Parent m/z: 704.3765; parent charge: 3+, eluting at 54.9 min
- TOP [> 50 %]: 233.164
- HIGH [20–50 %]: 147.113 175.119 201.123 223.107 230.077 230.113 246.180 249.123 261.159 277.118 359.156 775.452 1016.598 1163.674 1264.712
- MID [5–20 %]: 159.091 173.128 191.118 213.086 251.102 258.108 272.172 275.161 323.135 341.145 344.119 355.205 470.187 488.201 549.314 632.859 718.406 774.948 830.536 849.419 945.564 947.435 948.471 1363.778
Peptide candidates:
1. IFETQEVTFADTKEIIVK (prob. 0.90)
Theoretical neutral mass: 2110.1198 Da
Matched intensity: 62%
Neutral mass: 2110.108 Da
Residues the ladder does not order: I1-F2, E3-E6, T12-I16
What each peak is: {"147.113": "y1", "173.128": "internal VT-CO", "201.123": "internal VT", "230.113": "internal TQ", "233.164": "a2", "246.180": "y2", "249.123": "internal TF", "258.108": "internal QE", "261.159": "b2", "277.118": "internal FE", "341.145": "internal ETQ-H2O", "359.156": "internal ETQ", "488.201": "internal ETQE", "632.859": "y11(2+)", "830.536": "y7", "945.564": "y8", "948.471": "b8", "1016.598": "y9", "1163.674": "y10", "1264.712": "y11", "1363.778": "y12"}

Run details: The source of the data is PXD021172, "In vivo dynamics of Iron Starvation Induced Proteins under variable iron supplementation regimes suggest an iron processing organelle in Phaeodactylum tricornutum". Origin (species): Phaeodactylum tricornutum. Sample details: material: cells. enzyme=trypsin. Acquisition was done on Q Exactive Plus.